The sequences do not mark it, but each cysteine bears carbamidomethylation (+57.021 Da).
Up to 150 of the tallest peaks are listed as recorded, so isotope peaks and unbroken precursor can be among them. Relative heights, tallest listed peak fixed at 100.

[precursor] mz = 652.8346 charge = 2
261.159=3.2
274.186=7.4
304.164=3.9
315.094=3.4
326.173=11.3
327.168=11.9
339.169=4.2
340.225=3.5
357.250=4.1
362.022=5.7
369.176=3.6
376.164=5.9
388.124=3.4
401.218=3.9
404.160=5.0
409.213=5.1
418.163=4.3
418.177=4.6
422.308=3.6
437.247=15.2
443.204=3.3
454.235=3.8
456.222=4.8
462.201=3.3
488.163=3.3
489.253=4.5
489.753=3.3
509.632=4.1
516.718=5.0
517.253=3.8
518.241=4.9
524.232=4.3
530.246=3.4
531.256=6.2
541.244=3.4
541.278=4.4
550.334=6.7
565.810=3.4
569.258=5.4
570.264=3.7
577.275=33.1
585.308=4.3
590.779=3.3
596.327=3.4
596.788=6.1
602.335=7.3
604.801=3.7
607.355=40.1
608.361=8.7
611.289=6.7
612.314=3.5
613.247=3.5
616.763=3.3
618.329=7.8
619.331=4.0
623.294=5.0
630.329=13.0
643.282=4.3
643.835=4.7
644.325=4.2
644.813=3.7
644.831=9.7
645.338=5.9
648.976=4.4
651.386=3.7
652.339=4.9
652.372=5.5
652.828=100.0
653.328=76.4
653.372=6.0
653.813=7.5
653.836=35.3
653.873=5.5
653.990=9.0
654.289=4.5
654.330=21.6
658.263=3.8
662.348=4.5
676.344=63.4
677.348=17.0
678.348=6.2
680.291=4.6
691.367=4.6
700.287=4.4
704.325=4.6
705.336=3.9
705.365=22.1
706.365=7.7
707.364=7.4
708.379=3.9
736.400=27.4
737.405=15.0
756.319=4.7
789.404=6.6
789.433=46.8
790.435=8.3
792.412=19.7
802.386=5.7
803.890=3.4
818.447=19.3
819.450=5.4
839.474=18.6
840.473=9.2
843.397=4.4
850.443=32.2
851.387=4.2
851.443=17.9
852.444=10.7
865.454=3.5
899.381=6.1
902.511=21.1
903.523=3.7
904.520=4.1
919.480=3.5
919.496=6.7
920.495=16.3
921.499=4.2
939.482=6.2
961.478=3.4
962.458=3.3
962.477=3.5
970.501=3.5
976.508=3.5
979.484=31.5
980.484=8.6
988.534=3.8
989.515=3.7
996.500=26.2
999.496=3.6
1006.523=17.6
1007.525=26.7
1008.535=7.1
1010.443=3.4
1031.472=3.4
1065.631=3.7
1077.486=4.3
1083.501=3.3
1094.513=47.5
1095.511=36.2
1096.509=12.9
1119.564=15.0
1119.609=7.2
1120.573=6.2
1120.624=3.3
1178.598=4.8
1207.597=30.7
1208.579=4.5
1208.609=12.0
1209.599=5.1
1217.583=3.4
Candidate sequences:
1. PLDENEGIYVR - 99%
PTMs: none
Molecular formula: C57H89N15O20
Calculated mass: 1303.6408 Da
Precursor mass error: +10.6 ppm
Backbone bonds with an ion: 9 of 10
Neutral mass: 1303.655 Da
Termini: one end was not made by the enzyme
Order taken from the database: V10-R11
Assignments: 274.19 y2 | 437.25 y3 | 550.33 y4 | 607.36 y5 | 736.40 y6 | 850.44 y7 | 979.48 y8 | 1094.51 y9 | 1207.60 y10 | 326.17 b3 | 569.26 b5 | 1031.47 b9 | 961.48 y8-H2O | 962.46 y8-NH3 | 1077.49 y9-NH3 | 680.29 b6-H2O | 851.39 b8-NH3 | 652.83 precursor(2+) | 488.16 internal-DENE | 570.26 b5 13C | 608.36 y5 13C | 653.33 precursor(2+) 13C | 653.84 precursor(2+) 13C2 | 737.41 y6 13C | 851.44 y7 13C | 852.44 y7 13C2 | 962.48 y8-H2O 13C | 980.48 y8 13C | 1095.51 y9 13C | 1096.51 y9 13C2 | 1208.61 y10 13C

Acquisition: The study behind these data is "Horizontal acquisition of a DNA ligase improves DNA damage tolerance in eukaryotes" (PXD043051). Species sampled: Adineta vaga. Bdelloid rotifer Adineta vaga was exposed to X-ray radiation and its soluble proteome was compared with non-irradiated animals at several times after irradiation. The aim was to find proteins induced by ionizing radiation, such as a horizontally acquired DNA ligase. Experimental condition: material: whole animal soluble protein extract. Proteolysis was carried out with trypsin. The peptides were measured on timsTOF Pro.